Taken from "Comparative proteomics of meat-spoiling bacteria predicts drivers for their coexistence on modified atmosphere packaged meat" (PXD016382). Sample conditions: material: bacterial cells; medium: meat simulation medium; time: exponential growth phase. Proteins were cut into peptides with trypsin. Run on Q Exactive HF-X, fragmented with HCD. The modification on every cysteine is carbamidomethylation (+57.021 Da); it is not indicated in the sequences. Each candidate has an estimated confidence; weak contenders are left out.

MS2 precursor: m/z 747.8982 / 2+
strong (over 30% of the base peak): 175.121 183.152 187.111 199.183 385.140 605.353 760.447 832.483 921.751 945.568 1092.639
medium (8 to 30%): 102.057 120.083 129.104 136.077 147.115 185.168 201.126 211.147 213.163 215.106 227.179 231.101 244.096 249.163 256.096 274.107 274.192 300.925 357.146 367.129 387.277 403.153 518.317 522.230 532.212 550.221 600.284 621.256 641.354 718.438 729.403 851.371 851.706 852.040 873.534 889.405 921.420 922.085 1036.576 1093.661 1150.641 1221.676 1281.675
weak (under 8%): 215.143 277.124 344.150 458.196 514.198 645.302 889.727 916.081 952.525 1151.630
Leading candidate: N[+0.9840]GTEFINLSMIVR - 0.99
Modifications: deamidation on N1
Molecular formula: C65H107N17O21S
Monoisotopic mass: 1493.7548 Da
Precursor error: +18.1 ppm
Backbone bonds with an ion: 10 of 12
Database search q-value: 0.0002
From protein: DUF669 domain-containing protein (CNY62_02560, A0A291C159)
Location: 33-45
Measured neutral mass: 1493.782 Da
Stretches of unproven order: N1-T3
Explained peaks:
m/z 102.057: imm E
m/z 120.083: imm F
m/z 175.121: y1
m/z 256.096: b3-H2O
m/z 274.107: b3
m/z 274.192: y2
m/z 385.140: b4-H2O
m/z 387.277: y3
m/z 403.153: b4
m/z 518.317: y4
m/z 522.230: a5
m/z 532.212: b5-H2O
m/z 550.221: b5
m/z 605.353: y5
m/z 645.302: b6-H2O
m/z 718.438: y6
m/z 832.483: y7
m/z 945.568: y8
m/z 1092.639: y9
m/z 1221.676: y10